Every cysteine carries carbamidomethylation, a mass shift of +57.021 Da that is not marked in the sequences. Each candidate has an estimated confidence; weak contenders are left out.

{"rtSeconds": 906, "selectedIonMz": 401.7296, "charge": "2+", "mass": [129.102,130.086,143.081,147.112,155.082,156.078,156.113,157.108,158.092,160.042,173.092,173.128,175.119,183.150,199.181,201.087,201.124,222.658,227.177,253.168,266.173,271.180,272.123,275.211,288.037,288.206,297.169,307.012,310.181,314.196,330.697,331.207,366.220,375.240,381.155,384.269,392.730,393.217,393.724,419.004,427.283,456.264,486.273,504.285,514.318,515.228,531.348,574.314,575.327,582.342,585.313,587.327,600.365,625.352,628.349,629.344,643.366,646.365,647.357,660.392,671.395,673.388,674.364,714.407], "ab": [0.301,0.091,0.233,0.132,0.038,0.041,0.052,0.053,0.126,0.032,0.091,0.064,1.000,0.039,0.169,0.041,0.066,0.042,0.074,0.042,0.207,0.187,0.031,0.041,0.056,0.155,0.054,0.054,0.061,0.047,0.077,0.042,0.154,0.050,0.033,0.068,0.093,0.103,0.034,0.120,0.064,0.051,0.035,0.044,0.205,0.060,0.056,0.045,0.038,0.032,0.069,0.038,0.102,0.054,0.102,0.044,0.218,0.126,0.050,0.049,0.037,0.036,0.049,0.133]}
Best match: AAESIRR [60%]
Measured neutral mass: 801.445 Da
Fragment assignments: y1 = 175.119; y4 = 531.348; y4++ = 266.173; y5 = 660.392; y5++ = 330.697; y6++ = 366.220; b2 = 143.081; b3 = 272.123; b6 = 628.349; y1-H2O = 157.108; y1-NH3 = 158.092; y2-NH3 = 314.196; y3-NH3 = 427.283; y4-NH3 = 514.318; y5-NH3 = 643.366; y6-NH3 = 714.407; p-H2O++ = 392.730; p-NH3++ = 393.217; internal-ESIR = 486.273

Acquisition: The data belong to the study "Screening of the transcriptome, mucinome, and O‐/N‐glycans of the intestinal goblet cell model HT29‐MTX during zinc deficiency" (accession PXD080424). The specimen is from Homo sapiens. The digest was prepared with trypsin. Instrument: Orbitrap Eclipse, HCD.